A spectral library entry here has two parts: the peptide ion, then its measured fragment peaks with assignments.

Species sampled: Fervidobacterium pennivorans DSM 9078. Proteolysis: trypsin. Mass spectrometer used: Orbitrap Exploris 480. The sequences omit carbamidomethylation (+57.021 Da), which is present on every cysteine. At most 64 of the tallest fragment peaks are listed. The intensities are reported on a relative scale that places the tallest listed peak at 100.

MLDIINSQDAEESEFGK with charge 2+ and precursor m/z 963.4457
120.081 12 imm. F
129.102 9 y1-H2O
133.043 9
147.112 7 y1
159.092 10
172.116 7
175.119 12
183.149 6
201.123 15 int LD-CO
204.134 12 y2
217.137 31 a2
226.565 15
229.117 11 int LD
245.132 21 b2
272.069 11
277.118 8 int EF
327.130 6
342.203 14 int LDI
351.204 16 y3
360.159 100 b3
390.202 6
445.247 30 a4
460.202 21
473.242 25 b4
480.244 5 y4
559.317 5
567.279 15 y5
584.207 7
655.254 5
696.315 12 y6
717.393 7
718.384 5
825.359 10 y7
880.448 10
896.394 16 y8
951.503 13
952.493 8
981.401 5
1011.428 16 y9
1057.469 7
1066.517 8
1110.449 8
1111.449 10
1121.471 10 y10-H2O
1122.470 10 y10-NH3
1139.478 8 y10
1153.545 39
1181.488 7
1182.474 6
1226.519 28 y11
1252.614 22
1254.636 7
1268.546 5
1322.541 6 y12-H2O
1323.568 18
1324.615 11
1340.559 48 y12
1391.603 5
1392.623 8
1436.620 6 y13-NH3
1437.693 8
1438.682 10
1453.643 28 y13
1681.764 7 y15
Confidence: high

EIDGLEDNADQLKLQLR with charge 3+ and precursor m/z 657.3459
120.081 61
129.066 16
129.102 48
130.066 7
130.086 7
136.075 40
141.065 7
143.118 15 int GL-CO
147.112 14
157.133 9
159.092 12
171.112 8 int GL
175.119 20 y1
183.150 14
185.128 7
197.128 48
199.181 21
201.123 22 int ID-CO
215.139 100 a2
216.098 24 int DQ-CO
225.123 26 b2-H2O
226.559 97
227.175 9
229.118 12 int ID
233.164 11
240.134 8
243.134 9 b2
244.092 8 int DQ
244.165 7
245.076 7 int ED
246.182 10
286.140 12 int IDG
288.204 7 y2
301.117 12
340.149 18 b3-H2O
345.141 9
397.171 23 b4-H2O
415.179 8 b4
416.261 18 y3
507.308 9 y8²⁺
529.347 25 y4
542.822 11 y9²⁺
599.847 22 y10²⁺
610.263 7
639.305 7 b6-H2O
712.877 20 y12-H2O²⁺
721.884 34 y12²⁺
765.417 7
770.520 12 y6
778.417 9 y13²⁺
806.930 14 y14²⁺
855.446 9 y15-H2O²⁺
864.451 18 y15²⁺
898.577 17 y7
926.533 9
942.411 12
968.547 6
989.481 12
1013.604 20 y8
1025.477 10
1084.638 15 y9
1089.493 20
1198.707 8 y10
1313.731 10 y11
Confidence: high

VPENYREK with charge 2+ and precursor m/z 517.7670
129.102 9 y1-H2O
130.087 3 y1-NH3
147.113 3 y1
157.109 1
158.093 2
169.133 8 a2
175.119 12
197.106 1
197.128 5 b2
199.108 12 int PE-CO
226.559 7
227.103 13 int PE
232.140 1
240.134 1
258.145 1 y2-H2O
269.126 1
271.177 1
276.158 2 y2
288.204 4
341.147 2 int PEN
355.186 1 y5²⁺
395.181 1
404.185 8
410.700 2 y6-H2O²⁺
419.707 2 y6²⁺
432.256 2 y3
447.230 2
450.223 3
450.718 3
459.225 4 y7-H2O²⁺
459.721 8 y7-NH3²⁺
468.233 100 y7²⁺
474.267 1
500.259 2
501.251 1
508.253 13
544.249 2
545.247 2
563.259 1 int ENYR
581.267 3
595.320 4 y4
658.337 2
692.330 4 y5-NH3
701.369 1
709.363 27 y5
711.345 2
729.375 3
789.348 1 int PENYRE
807.364 6
819.394 1
820.393 3 y6-H2O
821.387 4
822.381 2
830.412 3
838.405 34 y6
848.392 1
849.375 2
858.412 4
876.428 4
906.427 1
918.432 1 y7-NH3
935.458 24 y7
973.475 2
Confidence: high